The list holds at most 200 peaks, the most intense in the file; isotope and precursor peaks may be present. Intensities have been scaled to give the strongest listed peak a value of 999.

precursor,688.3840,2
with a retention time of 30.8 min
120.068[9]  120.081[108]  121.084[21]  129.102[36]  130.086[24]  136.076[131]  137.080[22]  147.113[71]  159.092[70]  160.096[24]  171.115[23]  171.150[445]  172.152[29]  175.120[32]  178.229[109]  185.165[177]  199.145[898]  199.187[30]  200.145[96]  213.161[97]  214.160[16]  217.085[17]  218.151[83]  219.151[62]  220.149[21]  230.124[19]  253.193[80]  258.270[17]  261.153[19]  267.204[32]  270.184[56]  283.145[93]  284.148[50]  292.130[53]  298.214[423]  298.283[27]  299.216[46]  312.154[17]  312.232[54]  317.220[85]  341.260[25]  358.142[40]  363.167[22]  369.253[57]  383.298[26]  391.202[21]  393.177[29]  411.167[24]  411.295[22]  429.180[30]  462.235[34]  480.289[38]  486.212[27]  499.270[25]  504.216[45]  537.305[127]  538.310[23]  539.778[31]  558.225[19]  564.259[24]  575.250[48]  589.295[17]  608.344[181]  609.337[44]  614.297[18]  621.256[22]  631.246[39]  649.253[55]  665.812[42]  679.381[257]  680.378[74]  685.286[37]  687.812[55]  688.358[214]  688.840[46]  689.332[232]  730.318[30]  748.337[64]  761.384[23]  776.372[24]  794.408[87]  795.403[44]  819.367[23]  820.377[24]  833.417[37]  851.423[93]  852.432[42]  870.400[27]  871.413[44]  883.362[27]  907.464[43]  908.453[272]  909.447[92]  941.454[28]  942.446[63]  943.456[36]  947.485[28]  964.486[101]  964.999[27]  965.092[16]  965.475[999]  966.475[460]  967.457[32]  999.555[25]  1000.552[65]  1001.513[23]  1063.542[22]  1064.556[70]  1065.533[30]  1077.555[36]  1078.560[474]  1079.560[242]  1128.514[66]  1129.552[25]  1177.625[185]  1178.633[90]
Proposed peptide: VVVLGGGN(deam)AAGYVAK, 0.99
Mass error: +2.0 ppm | Matched intensity: 66% | Bonds covered: 13 of 14 | From protein: Uncharacterized protein (I4F81_001982, A0ACC3BPG3) | Residues: 60-74 | Measured neutral mass: 1374.753 Da | Residues the ladder does not order: none
Annotated peaks:
- 147.113: y1
- 218.151: y2
- 317.220: y3
- 480.289: y4
- 537.305: y5
- 608.344: y6
- 679.381: y7
- 794.408: y8
- 851.423: y9
- 908.453: y10
- 965.475: y11
- 1078.560: y12
- 539.778: y12++
- 1177.625: y13
- 199.145: b2
- 298.214: b3
- 411.295: b4
- 129.102: y1-H2O
- 130.086: y1-NH3
- 171.150: a2
- 171.115: int(LG)
- 185.165: int(VL-CO)
- 213.161: int(VL)
- 270.184: int(VLG)
- 292.130: int(AGY)
- 312.232: int(VVL)
- 363.167: int(AAGY)
- 369.253: int(VVLG)
- 391.202: int(AGYV)
- 136.076: imm(Y)
- 137.080: imm(Y) 13C
- 172.152: a2 13C
- 299.216: b3 13C
- 538.310: y5 13C
- 680.378: y7 13C
- 852.432: y9 13C
- 966.475: y11 13C
- 1079.560: y12 13C
- 1178.633: y13 13C

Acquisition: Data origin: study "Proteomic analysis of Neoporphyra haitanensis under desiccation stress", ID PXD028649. Taxonomy: Pyropia haitanensis. Sample details: material: thalli; treatment: desiccation to 5% relative water content. The digest was prepared with trypsin. Fragmentation: HCD; instrument: Orbitrap Fusion Lumos.